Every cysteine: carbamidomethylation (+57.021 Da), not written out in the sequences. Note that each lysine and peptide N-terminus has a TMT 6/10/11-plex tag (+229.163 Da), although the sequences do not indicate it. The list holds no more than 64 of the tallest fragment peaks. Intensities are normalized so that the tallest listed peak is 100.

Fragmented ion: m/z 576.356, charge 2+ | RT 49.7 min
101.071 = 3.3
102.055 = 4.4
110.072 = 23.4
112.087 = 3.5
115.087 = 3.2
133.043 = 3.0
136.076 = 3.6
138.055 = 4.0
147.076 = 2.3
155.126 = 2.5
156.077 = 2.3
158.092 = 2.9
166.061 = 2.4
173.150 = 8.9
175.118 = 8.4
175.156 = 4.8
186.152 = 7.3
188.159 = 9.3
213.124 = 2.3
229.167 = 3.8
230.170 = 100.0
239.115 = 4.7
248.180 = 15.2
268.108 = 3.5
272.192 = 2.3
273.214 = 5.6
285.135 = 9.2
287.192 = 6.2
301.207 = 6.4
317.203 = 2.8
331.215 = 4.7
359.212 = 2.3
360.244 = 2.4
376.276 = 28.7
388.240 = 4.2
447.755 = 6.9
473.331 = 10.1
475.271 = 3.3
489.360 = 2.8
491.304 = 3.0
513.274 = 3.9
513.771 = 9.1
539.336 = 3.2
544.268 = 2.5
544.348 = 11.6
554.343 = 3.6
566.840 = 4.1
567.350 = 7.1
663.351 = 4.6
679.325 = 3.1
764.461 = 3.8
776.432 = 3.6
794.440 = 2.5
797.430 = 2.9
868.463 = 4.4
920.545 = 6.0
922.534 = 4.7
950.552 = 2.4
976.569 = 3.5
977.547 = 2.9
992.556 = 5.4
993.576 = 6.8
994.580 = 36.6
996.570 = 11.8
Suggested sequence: GTSTSIK - outside chance
Interpreted peaks: 230.170 whole tag, 287.192 b1, 360.244 a2, 376.276 y1, 388.240 b2, 475.271 b3, 489.360 y2, 567.350 parent-H2O²⁺, 663.351 b5, 776.432 b6

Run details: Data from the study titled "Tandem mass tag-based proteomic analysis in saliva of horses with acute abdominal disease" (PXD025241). The sample is from Equus caballus. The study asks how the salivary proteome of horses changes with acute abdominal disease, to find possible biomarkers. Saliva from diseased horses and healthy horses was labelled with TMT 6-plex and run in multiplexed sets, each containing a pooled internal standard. Sample details: material: saliva; mixed conditions: acute abdominal disease and healthy horses with pooled internal standard. Digest: trypsin. MS/MS acquired on Q Exactive Plus.